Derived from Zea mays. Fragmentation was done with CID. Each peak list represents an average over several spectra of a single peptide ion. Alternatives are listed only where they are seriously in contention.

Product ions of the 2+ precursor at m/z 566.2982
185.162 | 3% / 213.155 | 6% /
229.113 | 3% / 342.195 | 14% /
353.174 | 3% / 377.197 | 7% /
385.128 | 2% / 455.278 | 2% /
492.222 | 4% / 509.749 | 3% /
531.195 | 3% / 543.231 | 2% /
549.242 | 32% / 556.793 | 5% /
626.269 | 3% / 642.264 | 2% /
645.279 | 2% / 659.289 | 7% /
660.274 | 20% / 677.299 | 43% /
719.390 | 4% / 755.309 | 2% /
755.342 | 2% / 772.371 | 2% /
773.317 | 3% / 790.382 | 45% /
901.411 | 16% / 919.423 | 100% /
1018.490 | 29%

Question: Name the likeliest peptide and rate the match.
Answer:
* IVEIQGDTEK [almost certain, 99%]

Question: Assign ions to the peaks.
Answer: 185.162 = a2, 213.155 = b2, 229.113 = VE internal, 342.195 = b3, 377.197 = y3, 455.278 = b4, 492.222 = y4, 509.749 = y9++, 549.242 = y5, 659.289 = y6-H2O, 660.274 = y6-NH3, 677.299 = y6, 772.371 = y7-H2O, 790.382 = y7, 901.411 = y8-H2O, 919.423 = y8, 1018.490 = y9

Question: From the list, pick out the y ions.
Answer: y3, y4, y5, y6, y7, y8 and y9.

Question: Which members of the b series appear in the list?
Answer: b2, b3 and b4.

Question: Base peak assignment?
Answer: m/z 919.423 corresponds to y8, i.e. the last 8 residues (EIQGDTEK), charge 1+.